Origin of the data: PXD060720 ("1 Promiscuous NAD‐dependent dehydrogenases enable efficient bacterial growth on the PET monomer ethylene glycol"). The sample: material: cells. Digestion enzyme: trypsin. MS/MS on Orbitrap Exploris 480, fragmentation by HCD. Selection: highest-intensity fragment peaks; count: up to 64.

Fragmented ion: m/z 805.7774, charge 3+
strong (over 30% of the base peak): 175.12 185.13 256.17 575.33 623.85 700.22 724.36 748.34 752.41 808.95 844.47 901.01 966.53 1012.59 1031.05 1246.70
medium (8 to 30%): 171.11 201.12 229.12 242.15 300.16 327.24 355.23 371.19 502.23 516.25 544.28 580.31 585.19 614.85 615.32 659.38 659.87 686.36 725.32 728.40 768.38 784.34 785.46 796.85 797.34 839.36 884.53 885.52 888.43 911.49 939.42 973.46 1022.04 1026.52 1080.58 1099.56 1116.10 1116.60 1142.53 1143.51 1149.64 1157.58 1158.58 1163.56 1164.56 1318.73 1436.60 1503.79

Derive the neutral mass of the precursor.
2414.310 Da, from (m/z − 1.00728) × 3.

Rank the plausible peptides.
LAAVEMLALGEAPHGAVNAAVALAR
Match confidence: firm, 99%

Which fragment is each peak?
256.17 b3, 844.47 y18²⁺, 752.41 y16²⁺, 185.13 b2, 1246.70 y13, 175.12 y1, 623.85 y13²⁺, 1031.05 y21²⁺, 808.95 y17²⁺, 966.53 y20²⁺, 901.01 y19²⁺, 1012.59 y11, 575.33 y12²⁺, 615.32 b6, 371.19 internal-AAVE, 659.38 y14²⁺, 327.24 a4, 1116.60 y23²⁺ isotope, 785.46 y8, 1080.58 y22²⁺, 355.23 b4, 229.12 internal-VE, 300.16 internal-AVE, 171.11 internal-AV, 884.53 y9, 1116.10 y23²⁺, 1022.04 y21-H2O²⁺, 201.12 internal-VE-CO, 1149.64 y12, 242.15 internal-AAV, 728.40 b7

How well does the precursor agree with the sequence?
Referenced to the computed m/z of 805.7774, the error is 0.0 ppm.

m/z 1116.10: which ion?
Ion: y23²⁺. m/z: 1116.10. Corresponds to the last 23 residues (AVEMLALGEAPHGAVNAAVALAR), charge 2+.